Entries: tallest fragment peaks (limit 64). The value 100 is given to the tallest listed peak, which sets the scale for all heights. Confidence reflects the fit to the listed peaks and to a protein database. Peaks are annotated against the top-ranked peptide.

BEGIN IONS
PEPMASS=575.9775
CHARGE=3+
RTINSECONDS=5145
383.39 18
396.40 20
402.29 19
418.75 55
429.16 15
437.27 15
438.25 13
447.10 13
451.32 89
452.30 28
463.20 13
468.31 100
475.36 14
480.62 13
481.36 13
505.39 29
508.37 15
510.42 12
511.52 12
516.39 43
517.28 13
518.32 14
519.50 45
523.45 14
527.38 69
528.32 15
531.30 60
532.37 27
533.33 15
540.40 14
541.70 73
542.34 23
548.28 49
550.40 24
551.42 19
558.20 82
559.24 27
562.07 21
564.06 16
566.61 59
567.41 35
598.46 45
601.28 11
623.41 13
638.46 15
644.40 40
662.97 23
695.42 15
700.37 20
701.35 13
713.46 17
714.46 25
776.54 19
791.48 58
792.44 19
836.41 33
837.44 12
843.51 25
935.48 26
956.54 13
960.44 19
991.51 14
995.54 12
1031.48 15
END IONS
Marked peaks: y3 402.29, y4 531.30, y5 644.40, y6 791.48, y6^2+ 396.40, y8^2+ 481.36, b2 505.39, b5 836.41, b6 935.48, b6^2+ 468.31, b7^2+ 541.70, b8^2+ 598.46, b9^2+ 662.97, b11^2+ 776.54, y4 isotope 532.37, y6 isotope 792.44, b5 isotope 837.44
Rank 1: [TMTpro]-AEMEAVFLENLR (0.90)
Formula: C70[13C]7H125N17[15N]2O23S
From protein: Putative hydroxypyruvate isomerase (HYI, Q5T013)
Species: Homo sapiens
Order taken from the database: A1-E2, M3-E4, N10-L11

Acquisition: Species: Homo sapiens. Sample conditions: material: retina (macular punch inferior to fovea); mixed in multiplex: post-mortem interval 12 h and 18 h, 7 donors; fraction: high pH fraction 22% acetonitrile. The enzyme used for digestion was trypsin. How were the spectra acquired? On Orbitrap Eclipse, using CID. The fragment scans are low resolution (about ±0.5 m/z).